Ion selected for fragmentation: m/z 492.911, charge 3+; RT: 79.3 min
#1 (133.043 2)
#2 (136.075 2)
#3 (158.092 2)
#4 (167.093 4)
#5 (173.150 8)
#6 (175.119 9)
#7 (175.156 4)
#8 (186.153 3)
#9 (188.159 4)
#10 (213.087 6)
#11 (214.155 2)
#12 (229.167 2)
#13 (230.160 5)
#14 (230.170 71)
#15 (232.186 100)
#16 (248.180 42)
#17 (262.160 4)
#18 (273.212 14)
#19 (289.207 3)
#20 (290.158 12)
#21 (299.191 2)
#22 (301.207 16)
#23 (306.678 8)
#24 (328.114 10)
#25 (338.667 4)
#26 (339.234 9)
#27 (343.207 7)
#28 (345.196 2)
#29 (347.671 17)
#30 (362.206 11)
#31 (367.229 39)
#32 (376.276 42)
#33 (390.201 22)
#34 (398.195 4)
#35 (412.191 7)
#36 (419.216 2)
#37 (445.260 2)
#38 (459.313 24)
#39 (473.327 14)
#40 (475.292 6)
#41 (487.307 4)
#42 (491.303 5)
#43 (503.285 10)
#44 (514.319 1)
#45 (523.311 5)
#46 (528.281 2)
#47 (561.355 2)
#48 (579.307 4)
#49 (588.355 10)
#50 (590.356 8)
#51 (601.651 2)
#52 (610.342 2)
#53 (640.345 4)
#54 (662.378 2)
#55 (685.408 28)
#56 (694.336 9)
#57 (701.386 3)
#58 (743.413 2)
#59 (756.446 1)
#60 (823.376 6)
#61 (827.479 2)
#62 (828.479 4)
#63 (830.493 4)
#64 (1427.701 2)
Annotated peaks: y1 376.276; y2 523.311; y2²⁺ 262.160; b1 367.229; b3 579.307; b3²⁺ 290.158; b4 694.336; b4²⁺ 347.671; b5 823.376; b5²⁺ 412.191; y2-CH4SO 459.313; y2-CH4SO²⁺ 230.160; y3-CH4SO 590.356; b4-H2O²⁺ 338.667; a1 339.234; int. PDD 328.114; tag ion 230.170
Best candidate: [TMT6plex]-HPDDEMM[Oxidation]K[TMT6plex]
Match confidence: secure
PTMs: a TMT 6/10/11-plex tag on the N-terminus, oxidation on M7 and a TMT 6/10/11-plex tag on K8 | Molecular formula: C56[13C]8H103N13[15N]2O20S2 | Calculated mass: 1475.7154 Da | Protein match: Cartilage-associated protein (CRTAP, O75718) | Protein positions: 175-182 | Species: Homo sapiens

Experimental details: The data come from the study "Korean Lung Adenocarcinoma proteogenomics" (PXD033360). The sample was prepared from Homo sapiens. Recorded for this sample: material: lung tissue; clinical group: never-smoker lung adenocarcinoma without EGFR or ALK alteration; extract: tryptic peptides, high-pH reversed-phase fraction, global proteome; fraction: 10. The peptides result from digestion with trypsin. Mass spectrometer: Q Exactive. Fragmentation method: HCD.